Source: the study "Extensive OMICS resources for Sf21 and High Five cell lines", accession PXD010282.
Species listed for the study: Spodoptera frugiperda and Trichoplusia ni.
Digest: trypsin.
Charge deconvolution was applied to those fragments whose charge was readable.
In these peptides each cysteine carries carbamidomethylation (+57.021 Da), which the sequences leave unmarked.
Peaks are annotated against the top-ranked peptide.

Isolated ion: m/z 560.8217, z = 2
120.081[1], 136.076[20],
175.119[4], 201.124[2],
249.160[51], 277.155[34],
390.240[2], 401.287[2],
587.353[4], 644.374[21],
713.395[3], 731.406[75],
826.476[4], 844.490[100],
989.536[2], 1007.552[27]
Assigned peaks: y1 (175.119), y3 (401.287), y5 (587.353), y6 (644.374), y7 (731.406), y8 (844.490), y9 (1007.552), b2 (277.155), b3 (390.240), y7-H2O (713.395), y8-H2O (826.476), y9-H2O (989.536), a2 (249.160), int LS (201.124), Y immonium (136.076)
Leading candidate: IYLSGGELLR
Est. probability: 99%
Modified residues: none
Molecular formula: C51H85N13O15
Error: +0.0 ppm
Explained intensity: 100%
Neutral mass: 1119.629 Da